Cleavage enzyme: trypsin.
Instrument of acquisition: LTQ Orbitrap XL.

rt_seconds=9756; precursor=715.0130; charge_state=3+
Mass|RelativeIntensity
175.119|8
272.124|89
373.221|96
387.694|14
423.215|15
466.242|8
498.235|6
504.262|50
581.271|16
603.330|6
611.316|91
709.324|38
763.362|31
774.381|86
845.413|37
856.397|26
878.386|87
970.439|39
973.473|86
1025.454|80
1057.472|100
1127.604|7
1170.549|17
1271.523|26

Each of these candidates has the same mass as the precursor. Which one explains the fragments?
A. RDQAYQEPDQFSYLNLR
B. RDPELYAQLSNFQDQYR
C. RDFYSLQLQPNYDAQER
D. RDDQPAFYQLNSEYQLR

B = RDPELYAQLSNFQDQYR. b and y ions matched in the spectrum: 1 for A, 15 for B, 3 for C and 1 for D.

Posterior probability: 0.99
Assigned peaks: y1 = 175.119, b6++ = 387.694, b7++ = 423.215, y3 = 466.242, b4 = 498.235, y4 = 581.271, b5 = 611.316, y5 = 709.324, b6 = 774.381, b7 = 845.413, y6 = 856.397, y7 = 970.439, b8 = 973.473, y8 = 1057.472, y9 = 1170.549
Probable second peptide in the scan: GVDMFDC[Carbamidomethyl]VMPTR, charge 2, m/z 714.31; its peaks: b3 = 272.124, y3 = 373.221, y4 = 504.262, y5 = 603.330, y6 = 763.362, y7 = 878.386, y8 = 1025.454, y10 = 1271.523